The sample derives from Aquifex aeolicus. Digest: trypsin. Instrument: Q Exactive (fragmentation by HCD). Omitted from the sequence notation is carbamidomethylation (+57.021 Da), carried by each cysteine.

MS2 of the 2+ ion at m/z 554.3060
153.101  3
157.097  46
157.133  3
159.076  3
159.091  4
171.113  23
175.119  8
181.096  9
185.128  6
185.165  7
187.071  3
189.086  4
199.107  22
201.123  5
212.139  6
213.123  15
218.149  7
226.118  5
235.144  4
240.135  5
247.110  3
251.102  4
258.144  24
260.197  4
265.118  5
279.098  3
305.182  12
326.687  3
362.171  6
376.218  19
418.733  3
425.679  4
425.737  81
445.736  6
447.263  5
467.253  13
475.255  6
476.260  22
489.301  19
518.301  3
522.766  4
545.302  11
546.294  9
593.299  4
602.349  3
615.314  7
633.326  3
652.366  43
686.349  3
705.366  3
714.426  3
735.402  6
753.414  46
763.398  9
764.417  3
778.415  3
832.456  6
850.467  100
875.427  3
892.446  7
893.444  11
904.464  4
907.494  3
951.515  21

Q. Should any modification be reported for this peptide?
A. No modification to report.

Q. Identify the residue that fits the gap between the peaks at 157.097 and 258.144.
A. The gap amounts to 101.047; the matching residue is threonine (T) at residue mass 101.048.

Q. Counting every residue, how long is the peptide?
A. Residues: 11.

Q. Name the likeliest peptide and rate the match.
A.
1. GVTPTYLASAK - 0.99

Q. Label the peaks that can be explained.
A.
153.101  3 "none"
157.097  46 "b2"
157.133  3 "internal LA-CO"
159.076  3 "internal AS"
159.091  4 "none"
171.113  23 "internal TP-CO"
175.119  8 "none"
181.096  9 "internal TP-H2O"
185.128  6 "internal LA"
185.165  7 "none"
187.071  3 "none"
189.086  4 "none"
199.107  22 "internal TP"
201.123  5 "y2-NH3"
212.139  6 "none"
213.123  15 "none"
218.149  7 "y2"
226.118  5 "none"
235.144  4 "none"
240.135  5 "b3-H2O"
247.110  3 "internal TY-H2O"
251.102  4 "none"
258.144  24 "b3"
260.197  4 "none"
265.118  5 "internal TY"
279.098  3 "none"
305.182  12 "y3"
326.687  3 "y6++"
362.171  6 "internal PTY"
376.218  19 "y4"
418.733  3 "none"
425.679  4 "none"
425.737  81 "y8++"
445.736  6 "none"
447.263  5 "none"
467.253  13 "y9-H2O++"
475.255  6 "internal PTYL"
476.260  22 "y9++"
489.301  19 "y5"
518.301  3 "none"
522.766  4 "none"
545.302  11 "parent-H2O++"
546.294  9 "internal PTYLA"
593.299  4 "none"
602.349  3 "none"
615.314  7 "none"
633.326  3 "internal PTYLAS"
652.366  43 "y6"
686.349  3 "none"
705.366  3 "none"
714.426  3 "none"
735.402  6 "y7-H2O"
753.414  46 "y7"
763.398  9 "none"
764.417  3 "none"
778.415  3 "none"
832.456  6 "y8-H2O"
850.467  100 "y8"
875.427  3 "none"
892.446  7 "none"
893.444  11 "none"
904.464  4 "none"
907.494  3 "none"
951.515  21 "y9"

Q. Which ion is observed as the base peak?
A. m/z 850.467: y8, the last 8 residues (PTYLASAK), charge 1+.

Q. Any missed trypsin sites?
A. None were missed.

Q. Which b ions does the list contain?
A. b2 and b3.

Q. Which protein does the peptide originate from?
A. Glutamate synthase [NADPH] large chain (gltB, O67512), residues 931 to 941.